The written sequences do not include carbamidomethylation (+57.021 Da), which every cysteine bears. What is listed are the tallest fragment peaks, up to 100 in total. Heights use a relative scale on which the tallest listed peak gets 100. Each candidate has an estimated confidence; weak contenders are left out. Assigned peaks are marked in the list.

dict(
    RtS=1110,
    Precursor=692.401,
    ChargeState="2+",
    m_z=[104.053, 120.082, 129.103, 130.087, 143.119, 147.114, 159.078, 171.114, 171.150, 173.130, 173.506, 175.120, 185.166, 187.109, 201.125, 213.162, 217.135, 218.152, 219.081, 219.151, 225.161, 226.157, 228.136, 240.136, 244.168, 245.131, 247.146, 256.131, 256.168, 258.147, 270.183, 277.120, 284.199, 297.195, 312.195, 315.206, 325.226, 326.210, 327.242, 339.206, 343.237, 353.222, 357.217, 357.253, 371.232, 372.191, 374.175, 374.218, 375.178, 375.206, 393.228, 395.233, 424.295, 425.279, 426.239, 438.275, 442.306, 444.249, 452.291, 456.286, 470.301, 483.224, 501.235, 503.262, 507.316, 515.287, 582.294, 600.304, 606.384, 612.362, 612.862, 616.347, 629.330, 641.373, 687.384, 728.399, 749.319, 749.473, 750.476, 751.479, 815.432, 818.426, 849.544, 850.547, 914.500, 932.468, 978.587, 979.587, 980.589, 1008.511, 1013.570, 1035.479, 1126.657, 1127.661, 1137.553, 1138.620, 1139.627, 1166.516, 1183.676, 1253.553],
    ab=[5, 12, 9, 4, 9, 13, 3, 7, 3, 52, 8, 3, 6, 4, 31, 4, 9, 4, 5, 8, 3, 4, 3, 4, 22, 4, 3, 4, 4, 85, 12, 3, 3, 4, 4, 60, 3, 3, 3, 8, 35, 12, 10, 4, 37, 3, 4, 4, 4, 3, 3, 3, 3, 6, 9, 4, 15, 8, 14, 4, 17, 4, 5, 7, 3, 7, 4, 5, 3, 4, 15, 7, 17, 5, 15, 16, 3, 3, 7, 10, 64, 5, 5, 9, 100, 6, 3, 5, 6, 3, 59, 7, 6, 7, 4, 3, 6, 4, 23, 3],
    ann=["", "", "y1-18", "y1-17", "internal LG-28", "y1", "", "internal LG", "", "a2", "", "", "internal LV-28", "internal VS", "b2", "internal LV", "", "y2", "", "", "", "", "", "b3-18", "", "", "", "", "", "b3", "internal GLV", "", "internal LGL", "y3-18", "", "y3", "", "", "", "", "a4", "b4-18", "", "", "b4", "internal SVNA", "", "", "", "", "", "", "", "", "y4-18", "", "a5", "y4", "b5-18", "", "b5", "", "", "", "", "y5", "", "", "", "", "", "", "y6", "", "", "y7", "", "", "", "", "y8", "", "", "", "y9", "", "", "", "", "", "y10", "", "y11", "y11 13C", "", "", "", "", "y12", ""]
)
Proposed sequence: SLGLVVSVNAEPAK (confidence 0.99)
Formula: C61H106N16O20
Calculated monoisotopic mass: 1382.7769 Da
Intensity explained: 69%
From protein: V-type proton ATPase catalytic subunit A (VMA1, P17255)
Residues: 639-652
Taxon: Saccharomyces cerevisiae

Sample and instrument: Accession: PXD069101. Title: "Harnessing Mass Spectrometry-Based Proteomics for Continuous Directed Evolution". Sample: Saccharomyces cerevisiae. Experimental condition: method: nano C18 LC, Orbitrap Fusion DDA, label-free. Protease used: trypsin. Tandem mass spectra were obtained by HCD.